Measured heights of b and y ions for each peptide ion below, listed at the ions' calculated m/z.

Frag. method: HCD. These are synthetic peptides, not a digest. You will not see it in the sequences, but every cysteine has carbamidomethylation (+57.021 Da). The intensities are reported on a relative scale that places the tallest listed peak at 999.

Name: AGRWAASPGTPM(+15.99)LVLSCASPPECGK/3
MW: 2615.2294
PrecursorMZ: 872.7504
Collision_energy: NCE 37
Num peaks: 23
147.113 37 y_1
204.134 43 y_2
285.167 46 b_3
364.165 191 y_3
478.241 19 b_10++
493.208 33 y_4
526.767 35 b_11++
542.283 41 b_5
590.260 205 y_5
600.285 49 b_12++
613.320 112 b_6
656.827 24 b_13++
687.313 999 y_6
700.353 286 b_7
774.345 144 y_7
845.382 45 y_8
854.427 51 b_9
955.474 248 b_10
1005.413 38 y_9
1092.445 70 y_10
1199.563 23 b_12
1205.529 51 y_11
1312.647 16 b_13

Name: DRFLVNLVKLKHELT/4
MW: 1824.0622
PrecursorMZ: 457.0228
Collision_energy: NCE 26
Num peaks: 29
120.066 94 y_1
233.150 17 y_2
266.648 21 b_4++
272.135 46 b_2
316.182 21 b_5++
323.203 5 y_8+++
360.897 20 y_9+++
362.192 12 y_3
373.203 21 b_6++
398.912 79 y_10+++
419.204 287 b_3
429.745 13 b_7++
431.934 39 y_11+++
434.766 50 y_7++
484.300 207 y_8++
499.251 34 y_4
531.647 41 b_13+++
532.288 961 b_4
540.842 249 y_9++
569.342 198 b_14+++
597.864 999 y_10++
627.346 20 y_5
631.356 172 b_5
647.398 136 y_11++
740.430 43 y_6
745.399 86 b_6
858.483 15 b_7
868.525 44 y_7
967.594 21 y_8

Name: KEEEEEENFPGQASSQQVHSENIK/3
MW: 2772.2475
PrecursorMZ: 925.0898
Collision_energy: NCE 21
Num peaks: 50
147.113 175 y_1
258.145 40 b_2
260.197 45 y_2
364.190 82 y_6++
374.240 58 y_3
387.187 55 b_3
477.754 52 y_8++
503.282 56 y_4
516.230 61 b_4
541.783 26 y_9++
585.299 85 y_10++
590.314 217 y_5
628.815 139 y_11++
645.273 72 b_5
664.334 110 y_12++
723.805 55 b_12++
727.373 291 y_6
728.363 110 y_13++
756.874 30 y_14++
759.323 146 b_13++
774.315 93 b_6
802.839 64 b_14++
805.400 999 y_15++
826.442 151 y_7
878.934 211 y_16++
903.358 122 b_7
935.956 175 y_17++
954.500 103 y_8
974.414 103 b_17++
1000.477 157 y_18++
1017.401 148 b_8
1023.948 127 b_18++
1064.998 108 y_19++
1082.559 69 y_9
1092.477 184 b_19++
1129.520 87 y_20++
1135.993 30 b_20++
1164.469 525 b_9
1169.591 72 y_10
1194.041 99 y_21++
1200.515 80 b_21++
1256.623 131 y_11
1258.562 202 y_22++
1314.078 182 b_23++
1323.083 242 y_23++
1327.660 90 y_12
1446.602 43 b_12
1512.740 36 y_14
1517.639 36 b_13
1609.793 34 y_15

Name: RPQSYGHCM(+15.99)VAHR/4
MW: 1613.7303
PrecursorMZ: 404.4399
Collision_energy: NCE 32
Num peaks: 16
175.119 422 y_1
191.614 92 b_3++
254.161 999 b_2
312.178 458 y_2
382.220 188 b_3
383.215 523 y_3
413.701 81 b_7++
463.708 154 y_7++
469.252 347 b_4
482.283 92 y_4
492.219 249 y_8++
493.717 250 b_8++
567.234 85 b_9++
573.750 129 y_9++
689.337 120 b_6
789.349 104 y_6

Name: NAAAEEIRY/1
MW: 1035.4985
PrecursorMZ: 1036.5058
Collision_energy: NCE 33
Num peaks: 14
186.087 217 b_2
257.124 422 b_3
328.162 364 b_4
338.182 165 y_2
451.266 999 y_3
457.204 320 b_5
580.309 437 y_4
586.247 501 b_6
699.331 142 b_7
709.352 66 y_5
780.389 64 y_6
851.426 124 y_7
855.432 476 b_8
922.463 67 y_8

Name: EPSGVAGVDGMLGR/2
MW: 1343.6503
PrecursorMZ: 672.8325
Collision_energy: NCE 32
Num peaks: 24
175.119 57 y_1
227.103 24 b_2
232.140 89 y_2
314.135 9 b_3
345.224 59 y_3
371.156 22 b_4
374.195 2 y_7++
438.224 7 y_9++
470.225 42 b_5
476.265 21 y_4
487.758 7 y_10++
516.269 8 y_11++
533.286 388 y_5
541.262 20 b_6
598.283 11 b_7
608.311 49 y_13++
648.313 272 y_6
697.352 5 b_8
747.382 96 y_7
804.403 701 y_8
875.440 999 y_9
974.509 58 y_10
1031.530 81 y_11
1118.562 102 y_12

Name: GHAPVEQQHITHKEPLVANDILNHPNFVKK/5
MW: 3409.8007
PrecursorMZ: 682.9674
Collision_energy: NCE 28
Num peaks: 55
147.113 176 y_1
195.088 999 b_2
266.125 833 b_3
275.208 99 y_2
296.148 15 b_6++
360.177 22 b_7++
366.724 52 y_6++
374.276 17 y_3
424.206 12 b_8++
435.253 51 y_7++
462.246 37 b_5
488.588 220 b_13+++
492.275 35 y_8++
492.736 68 b_9++
521.345 13 y_4
531.602 579 b_14+++
536.967 12 y_14+++
548.817 55 y_9++
549.278 41 b_10++
563.953 56 b_15+++
591.289 49 b_6
601.648 174 b_16+++
605.359 145 y_10++
607.012 589 y_16+++
634.671 168 b_17+++
658.350 65 b_18+++
662.872 56 y_11++
668.331 65 b_12++
692.725 50 y_18+++
696.364 10 b_19+++
719.347 45 b_7
719.894 144 y_12++
732.440 223 y_6
734.707 116 b_20+++
738.411 35 y_19+++
755.412 320 y_13++
772.094 47 y_20+++
796.900 283 b_14++
804.946 567 y_14++
809.788 33 y_21+++
847.406 33 b_8
848.110 15 b_23+++
855.475 45 y_22+++
861.489 52 y_15++
869.499 38 y_7
898.161 11 y_23+++
910.015 393 y_16++
951.503 20 b_17++
974.536 57 y_17++
983.542 49 y_8
983.861 15 y_25+++
1013.185 21 b_27+++
1046.207 22 b_28+++
1096.626 32 y_9
1509.817 8 y_13

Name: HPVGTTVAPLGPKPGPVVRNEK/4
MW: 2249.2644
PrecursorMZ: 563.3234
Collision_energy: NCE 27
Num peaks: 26
147.113 53 y_1
235.119 120 b_2
346.690 34 b_7++
382.208 51 b_8++
430.735 32 b_9++
492.257 24 b_5
496.628 531 y_14+++
520.307 132 y_15+++
553.330 39 y_16+++
593.304 179 b_6
610.859 77 y_11++
639.370 226 y_12++
639.702 25 y_19+++
672.725 30 y_20+++
692.373 186 b_7
695.912 159 y_13++
702.060 28 b_21+++
705.076 75 y_21+++
705.399 154 b_15++
744.436 999 y_6
744.438 999 y_14++
763.410 204 b_8
779.957 203 y_15++
829.491 47 y_16++
959.049 38 y_19++
995.563 42 y_9

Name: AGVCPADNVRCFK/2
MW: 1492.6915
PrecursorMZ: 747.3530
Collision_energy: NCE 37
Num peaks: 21
129.066 23 b_2
147.113 39 y_1
228.134 180 b_3
294.181 25 y_2
388.165 29 b_4
412.216 11 y_6++
454.212 66 y_3
469.729 16 y_7++
505.248 35 y_8++
553.774 194 y_9++
610.313 81 y_4
633.790 99 y_10++
709.381 53 y_5
711.834 9 y_12++
823.424 356 y_6
938.451 165 y_7
1009.488 187 y_8
1040.494 10 b_10
1106.541 999 y_9
1200.525 7 b_11
1266.572 165 y_10

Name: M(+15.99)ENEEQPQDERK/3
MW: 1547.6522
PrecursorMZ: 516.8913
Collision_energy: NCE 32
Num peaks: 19
147.113 81 y_1
274.145 22 y_4++
277.085 111 b_2
303.214 67 y_2
386.701 999 y_6++
391.128 75 b_3
432.257 210 y_3
515.252 65 y_8++
520.171 149 b_4
547.283 309 y_4
579.773 80 y_9++
636.794 248 y_10++
649.213 140 b_5
675.342 209 y_5
701.316 90 y_11++
772.395 820 y_6
777.272 51 b_6
900.453 63 y_7
1029.496 35 y_8

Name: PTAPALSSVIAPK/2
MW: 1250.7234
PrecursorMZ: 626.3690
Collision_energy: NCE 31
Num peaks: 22
147.113 102 y_1
199.108 338 b_2
244.166 389 y_2
270.145 394 b_3
315.203 139 y_3
367.198 21 b_4
428.287 67 y_4
438.235 64 b_5
491.800 550 y_10++
527.319 251 y_11++
551.319 45 b_6
614.387 57 y_6
638.351 24 b_7
701.419 229 y_7
725.383 28 b_8
814.503 154 y_8
824.451 45 b_9
885.540 134 y_9
982.593 999 y_10
1008.572 29 b_11
1053.630 330 y_11
1154.678 165 y_12

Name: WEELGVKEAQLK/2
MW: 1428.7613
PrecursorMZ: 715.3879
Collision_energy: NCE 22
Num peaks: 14
147.113 519 y_1
260.197 310 y_2
316.129 445 b_2
445.172 696 b_3
459.293 280 y_4
493.306 339 y_9++
557.827 999 y_10++
622.348 354 y_11++
716.430 480 y_6
872.520 724 y_8
985.604 675 y_9
1114.647 501 y_10
1170.579 400 b_10
1283.663 547 b_11

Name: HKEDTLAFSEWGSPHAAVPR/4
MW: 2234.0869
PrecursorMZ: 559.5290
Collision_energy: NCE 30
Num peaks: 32
175.119 33 y_1
266.161 27 b_2
272.172 379 y_2
306.143 37 b_5++
325.690 145 y_6++
359.858 19 y_10+++
362.685 92 b_6++
371.240 142 y_3
374.217 442 y_7++
398.203 132 b_7++
417.733 105 y_8++
442.277 189 y_4
446.243 424 y_9++
471.738 69 b_8++
480.905 69 y_13+++
510.231 120 b_4
513.314 289 y_5
515.254 21 b_9++
539.283 999 y_10++
603.804 311 y_11++
611.278 110 b_5
647.320 935 y_12++
650.373 134 y_6
720.855 454 y_13++
724.362 220 b_6
747.426 621 y_7
756.373 216 y_14++
795.400 393 b_7
834.458 90 y_8
891.480 355 y_9
942.468 84 b_8
1077.559 132 y_10